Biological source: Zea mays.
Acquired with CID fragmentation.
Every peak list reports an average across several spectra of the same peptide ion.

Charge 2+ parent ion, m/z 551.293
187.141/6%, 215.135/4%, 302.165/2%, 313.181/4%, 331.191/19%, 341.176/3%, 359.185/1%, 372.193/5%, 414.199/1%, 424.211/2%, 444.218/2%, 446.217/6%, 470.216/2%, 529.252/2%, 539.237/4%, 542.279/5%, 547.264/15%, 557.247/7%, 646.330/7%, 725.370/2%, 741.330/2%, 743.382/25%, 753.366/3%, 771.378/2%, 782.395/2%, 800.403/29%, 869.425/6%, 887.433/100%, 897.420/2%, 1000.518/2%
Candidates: {"TLSGPVTDPSK": 0.99}
Mods: none; Molecular formula: C47H80N12O18; Calculated monoisotopic mass: 1100.5714 Da; Matched intensity: 93%; Bonds covered: 8 of 10; From protein: Glutamine synthetase root isozyme 3 (GLN4, P38561); Location: 39-49; Taxon: Zea mays
Peaks accounted for:
y3: 331.19
y4: 446.22
y5: 547.26
y6: 646.33
y7: 743.38
y7++: 372.19
y8: 800.40
y9: 887.43
y9++: 444.22
y10: 1000.52
b2: 215.14
b3: 302.17
b4: 359.19
b8: 771.38
y3-H2O: 313.18
y5-H2O: 529.25
y7-H2O: 725.37
y8-H2O: 782.40
y9-H2O: 869.43
b4-H2O: 341.18
b8-H2O: 753.37
a2: 187.14
prec-H2O++: 542.28